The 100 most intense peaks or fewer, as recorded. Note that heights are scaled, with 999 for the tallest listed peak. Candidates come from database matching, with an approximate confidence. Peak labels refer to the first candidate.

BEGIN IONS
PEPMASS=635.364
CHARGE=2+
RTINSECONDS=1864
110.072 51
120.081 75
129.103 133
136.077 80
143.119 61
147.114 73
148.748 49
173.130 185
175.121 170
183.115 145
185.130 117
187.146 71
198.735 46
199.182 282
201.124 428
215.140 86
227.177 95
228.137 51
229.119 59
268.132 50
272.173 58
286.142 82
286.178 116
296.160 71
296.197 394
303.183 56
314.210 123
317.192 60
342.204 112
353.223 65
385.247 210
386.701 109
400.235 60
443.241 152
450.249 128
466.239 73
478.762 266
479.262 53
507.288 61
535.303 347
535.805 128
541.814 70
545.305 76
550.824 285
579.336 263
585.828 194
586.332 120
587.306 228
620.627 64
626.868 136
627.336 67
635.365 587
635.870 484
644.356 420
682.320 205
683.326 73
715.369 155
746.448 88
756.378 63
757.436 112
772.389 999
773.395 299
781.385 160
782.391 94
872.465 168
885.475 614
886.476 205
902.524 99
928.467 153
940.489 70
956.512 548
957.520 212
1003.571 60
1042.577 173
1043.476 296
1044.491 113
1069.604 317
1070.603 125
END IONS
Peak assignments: y(1) +R 175.12, y(2) +Q 303.18, y(3) +F 450.25, y(4) +H 587.31, y(5) +Q 715.37, y(6) +G 772.39, y(6) 2+ 386.70, y(7) +L 885.48, y(7) 2+ 443.24, y(8) +A 956.51, y(8) 2+ 478.76, y(9) +L 1069.60, y(9) 2+ 535.30, y(10) 2+ +T 585.83, b(2) +VT 201.12, b(3) +L 314.21, b(4) +A 385.25, b(2)-H2O 183.12, b(3)-H2O 296.20, a(2) 173.13, precursor 2+ 635.37, int. LA 185.13, int. TL-CO 187.15, int. TL 215.14, int. TLA 286.18, imm. H 110.07, imm. F 120.08, y(8) 2+ M+1 479.26, y(9) 2+ M+1 535.81, y(10) 2+ M+1 586.33, precursor 2+ M+1 635.87, y(6) M+1 773.40, y(7) M+1 886.48, y(8) M+1 957.52, y(9) M+1 1070.60
Plausible peptides:
1) VTLALGQHFQR - confident
Calculated monoisotopic mass: 1268.6990 Da; Bonds covered: 10 of 10; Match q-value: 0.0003; Protein: AAA domain-containing protein (C3Y92_09495, A0A4P6HJQ3); Residues the ladder does not order: none

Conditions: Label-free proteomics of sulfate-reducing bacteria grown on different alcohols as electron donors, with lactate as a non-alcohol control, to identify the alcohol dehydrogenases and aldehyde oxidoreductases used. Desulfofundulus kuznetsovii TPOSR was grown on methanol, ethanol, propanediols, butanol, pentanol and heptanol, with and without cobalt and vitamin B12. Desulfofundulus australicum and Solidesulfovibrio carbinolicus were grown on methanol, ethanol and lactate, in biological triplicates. Conditions of this sample: material: cells; genotype: wild type; treatment: electron donor: ethanol; dose: 20 mM; medium: sulfate basal medium with cobalt and vitamin B12; time: mid-exponential phase. The protease here was trypsin. The measurements used Orbitrap Exploris 480 as the mass spectrometer and HCD for fragmentation.